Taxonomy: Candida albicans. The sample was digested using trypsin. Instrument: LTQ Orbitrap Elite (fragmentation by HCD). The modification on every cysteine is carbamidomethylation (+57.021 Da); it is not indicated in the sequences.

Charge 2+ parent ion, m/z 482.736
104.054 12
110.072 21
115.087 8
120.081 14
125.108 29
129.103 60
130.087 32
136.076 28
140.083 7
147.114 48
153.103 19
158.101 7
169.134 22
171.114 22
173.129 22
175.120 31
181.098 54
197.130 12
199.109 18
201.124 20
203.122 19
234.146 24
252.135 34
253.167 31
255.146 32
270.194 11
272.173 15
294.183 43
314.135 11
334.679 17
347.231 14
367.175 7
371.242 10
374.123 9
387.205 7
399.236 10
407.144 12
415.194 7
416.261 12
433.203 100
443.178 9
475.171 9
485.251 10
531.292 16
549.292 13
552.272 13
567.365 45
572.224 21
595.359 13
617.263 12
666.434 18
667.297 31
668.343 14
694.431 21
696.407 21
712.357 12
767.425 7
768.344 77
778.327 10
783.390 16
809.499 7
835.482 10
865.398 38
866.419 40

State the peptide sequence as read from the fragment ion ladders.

A precursor at m/z 482.736 with charge 2+ means a neutral mass of 963.457 Da.

The y ladder begins at 19.018 (water plus a proton) and is read from the C-terminus:
y1 147.114: +128.096 = K
y2 294.183: +147.069 = F
y4 552.272: +258.089 = tentatively E + E
y5 667.297: +115.025 = D
y6 768.344: +101.047 = T
y7 865.398: +97.054 = P
What remains between the final y ion and the whole peptide (MH+)? 99.07 = V

What the steps support is VPTD[258.089]FK; they leave the rest open.

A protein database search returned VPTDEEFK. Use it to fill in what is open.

EE accounts for the 258.089 gap (calc. 258.085).
Its calculated mass is 963.455 Da, and the precursor gives 963.457.

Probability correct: 0.99
Annotated peaks: 433.20 y7++, 768.34 y6, 129.10 y1-H2O, 147.11 y1, 294.18 y2, 865.40 y7, 130.09 y1-NH3, 667.30 y5, 169.13 a2, 572.22 internal-PTDEE, 120.08 immonium F, 552.27 y4, 197.13 b2, 314.14 internal-PTD, 443.18 internal-PTDE, 374.12 internal-DEE, 475.17 internal-TDEE
Probably co-isolated: LREPVVPR, 2+, precursor 483.30. Ions: 175.12 y1, 270.19 b2, 272.17 y2, 371.24 y3, 399.24 b3, 567.37 y5, 595.36 b5, 694.43 b6, 696.41 y6